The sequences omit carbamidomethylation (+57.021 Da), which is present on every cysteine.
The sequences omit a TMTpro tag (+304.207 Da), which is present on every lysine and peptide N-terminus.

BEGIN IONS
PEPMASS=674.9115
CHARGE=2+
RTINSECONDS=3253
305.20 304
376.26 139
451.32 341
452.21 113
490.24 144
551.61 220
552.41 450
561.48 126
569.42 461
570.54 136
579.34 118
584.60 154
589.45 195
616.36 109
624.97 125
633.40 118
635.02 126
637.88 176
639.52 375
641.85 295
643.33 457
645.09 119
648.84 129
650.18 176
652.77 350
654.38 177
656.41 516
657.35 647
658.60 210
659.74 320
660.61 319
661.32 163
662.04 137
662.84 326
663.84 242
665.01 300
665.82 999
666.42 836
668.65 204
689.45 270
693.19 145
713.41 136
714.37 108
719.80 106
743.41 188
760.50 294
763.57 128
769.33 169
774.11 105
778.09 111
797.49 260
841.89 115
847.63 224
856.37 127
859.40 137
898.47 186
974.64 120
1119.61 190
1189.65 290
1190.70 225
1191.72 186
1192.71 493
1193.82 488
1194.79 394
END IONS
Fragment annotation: y1 at 451.32; y2 at 552.41; y3 at 689.45; y4 at 760.50; b1 at 376.26; b2 at 490.24; b3 at 589.45; b5 at 797.49; b6 at 898.47; a3 at 561.48; precursor-H2O^2+ at 665.82; y1 isotope at 452.21
Top candidate: ANVAHTK - high, 99%
PTMs: only the fixed ones; Theoretical neutral mass: 1347.8120 Da; Error: -2.6 ppm; Intensity explained: 22%; Cleavages seen: 6 of 6; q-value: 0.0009; Observed mass: 1347.808 Da

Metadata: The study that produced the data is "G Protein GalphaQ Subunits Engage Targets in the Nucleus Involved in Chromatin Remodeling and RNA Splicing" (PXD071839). The biological source of the sample is Homo sapiens. Sample details: strain: HEK293A; material: cells; extract: streptavidin pulldown of biotinylated proteins; multiplexed conditions: Galphaq(Q209L)-TurboID, Galphaq(wild type)-TurboID, TurboID-CaaX control. Proteins were digested with trypsin. Mass spectrometer Orbitrap Fusion, fragmentation CID. Fragment masses are of low resolution, good to about 0.5 m/z.